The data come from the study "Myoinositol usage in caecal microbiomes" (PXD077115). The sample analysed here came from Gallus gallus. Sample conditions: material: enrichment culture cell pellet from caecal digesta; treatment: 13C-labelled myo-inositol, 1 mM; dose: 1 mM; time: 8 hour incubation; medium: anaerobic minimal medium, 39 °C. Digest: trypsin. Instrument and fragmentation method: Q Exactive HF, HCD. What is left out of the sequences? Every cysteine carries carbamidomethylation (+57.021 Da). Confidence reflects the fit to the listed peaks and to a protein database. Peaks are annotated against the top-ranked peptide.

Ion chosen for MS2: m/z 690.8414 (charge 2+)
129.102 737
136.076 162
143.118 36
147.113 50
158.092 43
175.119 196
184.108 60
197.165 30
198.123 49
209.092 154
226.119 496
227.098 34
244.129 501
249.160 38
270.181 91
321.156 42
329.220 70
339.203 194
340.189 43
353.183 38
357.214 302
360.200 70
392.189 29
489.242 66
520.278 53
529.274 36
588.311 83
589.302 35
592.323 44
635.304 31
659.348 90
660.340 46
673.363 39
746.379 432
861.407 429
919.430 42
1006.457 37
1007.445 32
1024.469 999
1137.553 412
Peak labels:
175.119 y1+
360.200 y3+
489.242 y4+
588.311 y5+
659.348 y6+
746.379 y7+
861.407 y8+
1024.469 y9+
1137.553 y10+
244.129 b2+
357.214 b3+
520.278 b4+
635.304 b5+
158.092 y1-NH3+
1006.457 y9-H2O+
1007.445 y9-NH3+
226.119 b2-H2O+
339.203 b3-H2O+
340.189 b3-NH3+
329.220 a3+
136.076 imm. Y
Assignment: DKIYDSAVENAR
Assignment confidence: very strong
Modifications: none | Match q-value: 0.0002 | Species: Gallus gallus | Precursor neutral mass: 1379.668 Da